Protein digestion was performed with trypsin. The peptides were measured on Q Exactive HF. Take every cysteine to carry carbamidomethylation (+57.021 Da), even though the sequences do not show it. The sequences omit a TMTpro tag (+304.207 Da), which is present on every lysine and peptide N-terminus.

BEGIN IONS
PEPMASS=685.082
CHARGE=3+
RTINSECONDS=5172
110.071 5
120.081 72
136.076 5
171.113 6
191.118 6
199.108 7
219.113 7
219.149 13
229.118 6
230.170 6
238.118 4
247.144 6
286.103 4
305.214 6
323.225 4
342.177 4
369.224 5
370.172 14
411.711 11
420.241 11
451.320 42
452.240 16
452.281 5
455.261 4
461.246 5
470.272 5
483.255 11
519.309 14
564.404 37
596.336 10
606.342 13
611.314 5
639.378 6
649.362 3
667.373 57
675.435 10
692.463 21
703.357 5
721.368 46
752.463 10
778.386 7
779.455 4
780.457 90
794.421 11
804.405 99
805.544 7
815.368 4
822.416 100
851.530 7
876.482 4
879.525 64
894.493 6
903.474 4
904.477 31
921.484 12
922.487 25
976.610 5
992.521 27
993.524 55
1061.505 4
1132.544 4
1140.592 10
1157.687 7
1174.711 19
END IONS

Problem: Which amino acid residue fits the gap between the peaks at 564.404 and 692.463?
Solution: The difference is 128.059, which corresponds to glutamine (Q), residue mass 128.059.

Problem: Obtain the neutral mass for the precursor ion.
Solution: 2052.224 Da, which is the difference m/z − 1.00728 multiplied by 3.

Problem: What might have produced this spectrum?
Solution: FGSALVPTGNLQLK (confident)

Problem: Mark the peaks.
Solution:
451.320	y1+
564.404	y2+
692.463	y3+
805.544	y4+
976.610	y6+
1174.711	y8+
452.281	b1+
596.336	b3+
667.373	b4+
780.457	b5+
879.525	b6+
675.435	y3-NH3+
1157.687	y8-NH3+
649.362	b4-H2O+
639.378	a4+
752.463	a5+
851.530	a6+
370.172	PTGN internal
483.255	PTGNL internal
611.314	PTGNLQ internal
120.081	Imm-F
305.214	cleaved tag

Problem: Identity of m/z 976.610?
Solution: The m/z 976.610 peak is y6+, meaning the last 6 residues (GNLQLK), charge 1+.

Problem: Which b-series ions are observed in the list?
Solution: b1, b3, b4, b5 and b6.

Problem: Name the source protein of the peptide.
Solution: Queuine tRNA-ribosyltransferase catalytic subunit 1 (Qtrt1, Q4QR99), residues 289 to 302.